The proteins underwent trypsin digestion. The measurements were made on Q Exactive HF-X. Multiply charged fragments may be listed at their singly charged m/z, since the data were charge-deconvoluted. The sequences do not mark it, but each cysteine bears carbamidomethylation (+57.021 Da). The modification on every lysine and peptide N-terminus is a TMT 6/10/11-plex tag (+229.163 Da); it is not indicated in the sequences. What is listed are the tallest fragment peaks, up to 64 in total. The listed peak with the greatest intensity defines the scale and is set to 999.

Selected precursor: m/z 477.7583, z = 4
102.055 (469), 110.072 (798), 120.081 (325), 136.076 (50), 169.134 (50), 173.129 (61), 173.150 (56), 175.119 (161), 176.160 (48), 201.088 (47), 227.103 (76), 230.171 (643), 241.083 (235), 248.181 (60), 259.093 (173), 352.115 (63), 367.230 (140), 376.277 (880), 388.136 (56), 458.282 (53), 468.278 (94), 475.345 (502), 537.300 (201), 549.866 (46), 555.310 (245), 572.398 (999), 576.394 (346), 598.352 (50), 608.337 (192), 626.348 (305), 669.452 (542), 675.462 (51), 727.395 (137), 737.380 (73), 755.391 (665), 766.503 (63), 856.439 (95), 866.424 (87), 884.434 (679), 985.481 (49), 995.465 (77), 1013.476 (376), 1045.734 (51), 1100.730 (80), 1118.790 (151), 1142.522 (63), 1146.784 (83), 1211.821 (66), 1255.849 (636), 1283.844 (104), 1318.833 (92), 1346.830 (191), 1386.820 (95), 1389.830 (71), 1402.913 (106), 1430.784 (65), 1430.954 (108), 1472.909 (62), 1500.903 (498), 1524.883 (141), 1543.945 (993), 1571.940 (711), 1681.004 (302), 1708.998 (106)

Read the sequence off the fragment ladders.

Precursor: m/z 477.7583; charge: 4+; neutral mass: 1907.004 Da.

Take water plus a proton (19.018) as the start and read the y series from the C-terminus:
y1 376.277: +357.259 = K(+229.16)
y2 475.345: +99.068 = V
y3 572.398: +97.053 = P
y4 669.452: +97.054 = P
y5 766.503: +97.051 = P
From the last y ion to the whole peptide (MH+): 1141.51 = a stretch that the mass alone does not identify

The b series goes from the N-terminus, and its starting value is a proton (1.007):
b1 367.230: +366.223 = H with the terminal +229.16
b2 468.278: +101.048 = T
b3 555.310: +87.032 = S
b4 626.348: +71.038 = A
b5 755.391: +129.043 = E
b6 884.434: +129.043 = E
b7 1013.476: +129.042 = E
b8 1142.522: +129.046 = E

Spectrum assigned to HTSAEEEEPPPVK (calc. 1907.004 Da).

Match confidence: very high
Interpreted peaks: 102.055 = imm E | 110.072 = imm H | 201.088 = internal-AE | 227.103 = internal-EP | 230.171 = tag ion | 241.083 = internal-EE-H2O | 259.093 = internal-EE | 367.230 = b1 | 376.277 = y1 | 388.136 = internal-EEE | 468.278 = b2 | 475.345 = y2 | 537.300 = b3-H2O | 555.310 = b3 | 572.398 = y3 | 598.352 = a4 | 608.337 = b4-H2O | 626.348 = b4 | 669.452 = y4 | 727.395 = a5 | 737.380 = b5-H2O | 755.391 = b5 | 766.503 = y5 | 856.439 = a6 | 866.424 = b6-H2O | 884.434 = b6 | 985.481 = a7 | 995.465 = b7-H2O | 1013.476 = b7 | 1142.522 = b8